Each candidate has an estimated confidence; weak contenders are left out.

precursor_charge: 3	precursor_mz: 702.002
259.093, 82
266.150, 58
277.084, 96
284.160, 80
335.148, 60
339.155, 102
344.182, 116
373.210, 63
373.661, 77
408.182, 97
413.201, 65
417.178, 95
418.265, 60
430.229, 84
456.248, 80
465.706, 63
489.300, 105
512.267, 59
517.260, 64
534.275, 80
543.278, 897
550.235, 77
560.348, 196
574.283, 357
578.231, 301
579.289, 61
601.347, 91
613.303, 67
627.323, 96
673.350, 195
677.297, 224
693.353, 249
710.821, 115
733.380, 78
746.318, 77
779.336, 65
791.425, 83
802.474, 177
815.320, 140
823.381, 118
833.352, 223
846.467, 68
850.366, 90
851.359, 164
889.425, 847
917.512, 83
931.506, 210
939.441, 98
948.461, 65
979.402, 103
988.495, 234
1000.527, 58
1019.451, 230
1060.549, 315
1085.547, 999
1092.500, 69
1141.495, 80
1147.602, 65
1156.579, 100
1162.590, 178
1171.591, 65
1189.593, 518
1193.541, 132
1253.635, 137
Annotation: {"373.210": "y3 +PEK", "430.229": "y4 +G", "517.260": "y5 +S", "574.283": "y6 +G", "673.350": "y7 +V", "889.425": "y9 +SE", "988.495": "y10 +V", "1085.547": "y11 +P", "543.278": "y11(2+)", "1156.579": "y12 +A", "1253.635": "y13 +P", "627.323": "y13(2+)", "277.084": "b2 +M[+15.9949]E", "578.231": "b5 +MGL", "677.297": "b6 +V", "851.359": "b8 +SS", "1019.451": "b10 +PA", "413.201": "y4-NH3", "534.275": "y11-H2O(2+)", "613.303": "b6-CH4SO", "746.318": "b7-H2O", "833.352": "b8-H2O", "550.235": "a5", "266.150": "int. PAP", "284.160": "int. PVS", "512.267": "int. PVSEV"}
Rank 1: M[+15.9949]EMGLVSSPAPVSEVGSGPEK [likely, 75%]; MEM[+15.9949]GLVSSPAPVSEVGSGPEK [unlikely, 20%]
The fragments leave the site open.
Measured neutral mass: 2102.984 Da

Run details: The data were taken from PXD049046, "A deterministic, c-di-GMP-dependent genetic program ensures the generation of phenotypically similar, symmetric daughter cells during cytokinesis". Taxonomy: Myxococcus xanthus. Sample conditions: material: cells; treatment: biotin 100 µM and cephalexin 35 µg/ml; time: 4 h; medium: 1% CTT liquid medium; extract: streptavidin enrichment of biotinylated proteins, on-bead tryptic digest. Protein digestion was performed with trypsin. The mass spectrometer used was Orbitrap Exploris 480, with HCD as the fragmentation method.